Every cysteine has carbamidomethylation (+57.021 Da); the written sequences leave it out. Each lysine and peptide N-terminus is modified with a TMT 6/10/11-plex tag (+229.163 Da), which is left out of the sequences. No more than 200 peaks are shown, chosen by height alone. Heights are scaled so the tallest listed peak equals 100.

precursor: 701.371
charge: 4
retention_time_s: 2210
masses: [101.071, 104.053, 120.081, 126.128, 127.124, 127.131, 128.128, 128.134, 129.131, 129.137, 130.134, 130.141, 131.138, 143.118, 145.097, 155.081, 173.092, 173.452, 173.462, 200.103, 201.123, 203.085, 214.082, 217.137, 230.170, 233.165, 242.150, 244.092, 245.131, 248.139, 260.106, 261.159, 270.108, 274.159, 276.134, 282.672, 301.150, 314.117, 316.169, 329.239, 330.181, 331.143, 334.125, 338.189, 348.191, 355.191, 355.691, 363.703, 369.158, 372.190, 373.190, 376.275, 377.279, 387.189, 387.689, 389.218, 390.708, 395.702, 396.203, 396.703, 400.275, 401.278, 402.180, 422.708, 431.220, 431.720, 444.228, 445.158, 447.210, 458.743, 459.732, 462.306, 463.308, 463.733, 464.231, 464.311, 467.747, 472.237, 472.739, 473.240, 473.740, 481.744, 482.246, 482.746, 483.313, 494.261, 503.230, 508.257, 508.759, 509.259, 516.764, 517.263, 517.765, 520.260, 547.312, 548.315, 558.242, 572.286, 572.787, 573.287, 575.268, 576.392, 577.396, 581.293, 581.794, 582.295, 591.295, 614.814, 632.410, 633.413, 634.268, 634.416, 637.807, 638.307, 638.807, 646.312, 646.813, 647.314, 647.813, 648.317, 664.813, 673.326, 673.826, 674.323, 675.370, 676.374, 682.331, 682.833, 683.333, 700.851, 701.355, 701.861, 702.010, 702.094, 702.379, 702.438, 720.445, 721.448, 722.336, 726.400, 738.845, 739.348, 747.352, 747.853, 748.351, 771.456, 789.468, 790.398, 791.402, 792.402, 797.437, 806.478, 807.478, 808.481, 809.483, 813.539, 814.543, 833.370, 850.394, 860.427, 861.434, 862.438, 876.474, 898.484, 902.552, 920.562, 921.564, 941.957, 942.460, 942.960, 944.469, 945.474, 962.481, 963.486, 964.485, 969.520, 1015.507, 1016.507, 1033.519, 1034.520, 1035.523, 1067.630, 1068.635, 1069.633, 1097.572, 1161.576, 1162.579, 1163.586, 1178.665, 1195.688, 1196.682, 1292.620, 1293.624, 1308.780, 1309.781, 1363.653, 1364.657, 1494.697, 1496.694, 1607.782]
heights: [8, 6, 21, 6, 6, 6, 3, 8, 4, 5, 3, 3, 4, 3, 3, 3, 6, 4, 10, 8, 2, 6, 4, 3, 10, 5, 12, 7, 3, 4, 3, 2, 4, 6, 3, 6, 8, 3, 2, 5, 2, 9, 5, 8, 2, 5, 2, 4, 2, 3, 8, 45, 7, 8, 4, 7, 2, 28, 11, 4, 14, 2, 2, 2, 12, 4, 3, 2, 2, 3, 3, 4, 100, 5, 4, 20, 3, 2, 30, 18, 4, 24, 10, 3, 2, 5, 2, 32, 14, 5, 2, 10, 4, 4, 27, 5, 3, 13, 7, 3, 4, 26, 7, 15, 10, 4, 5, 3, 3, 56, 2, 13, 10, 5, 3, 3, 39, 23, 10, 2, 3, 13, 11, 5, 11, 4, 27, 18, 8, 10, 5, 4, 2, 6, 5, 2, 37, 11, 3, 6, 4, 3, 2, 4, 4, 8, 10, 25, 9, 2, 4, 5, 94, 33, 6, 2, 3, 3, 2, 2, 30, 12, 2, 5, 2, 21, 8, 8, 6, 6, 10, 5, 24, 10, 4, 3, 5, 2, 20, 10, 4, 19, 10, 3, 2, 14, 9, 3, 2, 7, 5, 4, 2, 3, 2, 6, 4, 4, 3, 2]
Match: VAM[+15.9949]QDATAQMAMLQFISSGLSK (secure)
Explained intensity: 61%
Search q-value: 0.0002
Protein match: Aconitate hydratase, mitochondrial (ACO2, Q99798)
Location: 96-117
Protein's organism: Homo sapiens
Neutral mass: 2801.455 Da
Assigned peaks: y1 (376.275), y2 (463.308), y3 (576.392), y4 (633.413), y5 (720.445), y6 (807.478), y7 (920.562), y8 (1067.630), y9 (1195.688), y10 (1308.780), b1 (329.239), b2 (400.275), b3 (547.312), b4 (675.370), b5 (790.398), b6 (861.434), b7 (962.481), b8 (1033.519), b9 (1161.576), b10 (1292.620), b11 (1363.653), b12 (1494.697), b13 (1607.782), y6-H2O (789.468), y7-H2O (902.552), y9-NH3 (1178.665), y14-H2O++ (876.474), b3-CH4SO (483.313), b5-CH4SO (726.400), b6-CH4SO (797.437), b7-CH4SO (898.484), b7-H2O (944.469), b8-CH4SO (969.520), b8-H2O (1015.507), b9-CH4SO (1097.572), int. AT-CO (145.097), int. AT-H2O (155.081), int. AT (173.092), int. AQ (200.103), int. IS (201.123), int. MA (203.085), int. ML-CO (217.137), int. FI-CO (233.165), int. LQ (242.150), int. QD (244.092), int. ML (245.131), int. QF-CO (248.139), int. QM (260.106), int. FI (261.159), int. QF (276.134), int. TAQ (301.150), int. AML (316.169), int. FIS-H2O (330.181), int. AQM (331.143), int. MAM (334.125), int. FIS (348.191), int. ATAQ (372.190), int. MLQ (373.190), int. LQF (389.218), int. AQMA (402.180), int. AMLQ (444.228), int. MAML (447.210), int. MLQF (520.260), imm Q (101.071), imm M (104.053), imm F (120.081), whole tag (230.170), reporter ion (126.128), reporter ion (127.124), reporter ion (127.131), reporter ion (128.128), reporter ion (128.134), reporter ion (129.131), reporter ion (129.137), reporter ion (130.134), reporter ion (130.141), reporter ion (131.138), y1 isotope (377.279), b2 isotope (401.278), y2 isotope (464.311), b3 isotope (548.315), y3 isotope (577.396), y4 isotope (634.416), b4 isotope (676.374), y5 isotope (721.448), b5 isotope (791.402), b5 2nd isotope (792.402), y6 isotope (808.481), y6 2nd isotope (809.483), b6 isotope (862.438), y7 isotope (921.564), b7-H2O isotope (945.474), b7 isotope (963.486), b7 2nd isotope (964.485), b8-H2O isotope (1016.507), b8 isotope (1034.520), b8 2nd isotope (1035.523), y8 isotope (1068.635), y8 2nd isotope (1069.633), b9 isotope (1162.579), b9 2nd isotope (1163.586), y9 isotope (1196.682), b10 isotope (1293.624), y10 isotope (1309.781), b11 isotope (1364.657)

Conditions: Sample: Homo sapiens. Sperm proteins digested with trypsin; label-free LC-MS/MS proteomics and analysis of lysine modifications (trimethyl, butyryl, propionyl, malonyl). Sample details: material: sperm from semen; clinical group: normal. The protease here was trypsin. The fragmentation method was HCD, and the measurements were made on Orbitrap Fusion.